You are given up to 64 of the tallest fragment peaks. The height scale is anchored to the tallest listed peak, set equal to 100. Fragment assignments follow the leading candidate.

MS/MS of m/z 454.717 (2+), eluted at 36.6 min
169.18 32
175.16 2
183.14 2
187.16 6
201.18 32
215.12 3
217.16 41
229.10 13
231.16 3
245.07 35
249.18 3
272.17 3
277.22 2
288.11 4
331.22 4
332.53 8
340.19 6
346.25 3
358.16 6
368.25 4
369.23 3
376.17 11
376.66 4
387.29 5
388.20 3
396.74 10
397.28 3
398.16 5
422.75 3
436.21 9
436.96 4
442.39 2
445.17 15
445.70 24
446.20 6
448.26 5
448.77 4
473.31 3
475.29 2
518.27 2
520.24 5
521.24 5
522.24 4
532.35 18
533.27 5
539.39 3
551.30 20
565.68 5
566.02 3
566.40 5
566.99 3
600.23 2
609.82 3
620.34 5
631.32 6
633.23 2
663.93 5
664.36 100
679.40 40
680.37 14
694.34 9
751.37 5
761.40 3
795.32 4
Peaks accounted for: 175.16 y1; 436.21 y3; 551.30 y4; 664.36 y5; 332.53 y5++; 795.32 y6; 245.07 b2; 358.16 b3; 473.31 b4; 340.19 b3-H2O; 217.16 a2; 445.70 precursor-H2O++
Best candidate: LMLDNM(+15.99)R
Reliability: 98%
Mods: oxidation on M6
Formula: C36H65N11O12S2
Share of listed intensity explained: 43%
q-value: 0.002
Measured neutral mass: 907.419 Da

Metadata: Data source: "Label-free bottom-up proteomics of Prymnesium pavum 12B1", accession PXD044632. The biological material was derived from Prymnesium parvum. Sample conditions: strain: 12B1; material: lyophilized cell pellet; extract: tryptic peptides (urea/SDS lysate). Digestion was done with trypsin. The instrument was Orbitrap Fusion, and the fragmentation method was CID. Fragments were measured at unit resolution, so match them within 0.5 m/z.